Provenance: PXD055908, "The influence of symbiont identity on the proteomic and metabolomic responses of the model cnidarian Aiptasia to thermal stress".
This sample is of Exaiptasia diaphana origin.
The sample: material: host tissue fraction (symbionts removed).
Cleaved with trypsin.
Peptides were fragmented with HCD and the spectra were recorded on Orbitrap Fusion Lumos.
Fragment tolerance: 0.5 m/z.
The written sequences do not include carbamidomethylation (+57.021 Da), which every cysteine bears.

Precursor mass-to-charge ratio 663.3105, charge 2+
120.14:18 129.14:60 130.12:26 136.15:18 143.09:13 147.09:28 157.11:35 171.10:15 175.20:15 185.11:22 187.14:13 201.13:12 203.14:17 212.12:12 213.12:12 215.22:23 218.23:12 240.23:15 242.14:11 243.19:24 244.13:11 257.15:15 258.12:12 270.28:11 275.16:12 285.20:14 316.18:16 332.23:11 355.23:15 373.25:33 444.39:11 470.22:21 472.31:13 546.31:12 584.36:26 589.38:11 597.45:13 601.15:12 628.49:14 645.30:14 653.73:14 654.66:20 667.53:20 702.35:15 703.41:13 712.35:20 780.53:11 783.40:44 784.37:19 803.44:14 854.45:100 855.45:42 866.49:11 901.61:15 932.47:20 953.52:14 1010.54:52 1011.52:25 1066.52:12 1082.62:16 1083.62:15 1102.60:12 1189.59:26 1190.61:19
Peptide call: SDIGVAAQNCYK
Confidence in the match: 0.99
Molecular formula: C55H88N16O20S
Species: Exaiptasia diaphana
Residues the ladder does not order: S1-D2, C10-Y11
Fragment assignments: y1-H2O+ 129.14 | Imm-Y 136.15 | y1+ 147.09 | a2+ 175.20 | b2-H2O+ 185.11 | b2+ 203.14 | b3+ 316.18 | b4-H2O+ 355.23 | b4+ 373.25 | a5+ 444.39 | y3+ 470.22 | b5+ 472.31 | y4+ 584.36 | precursor-H2O++ 654.66 | y5+ 712.35 | y6+ 783.40 | y6+ M+1 784.37 | y7+ 854.45 | y7+ M+1 855.45 | y8+ 953.52 | y9+ 1010.54 | y9+ M+1 1011.52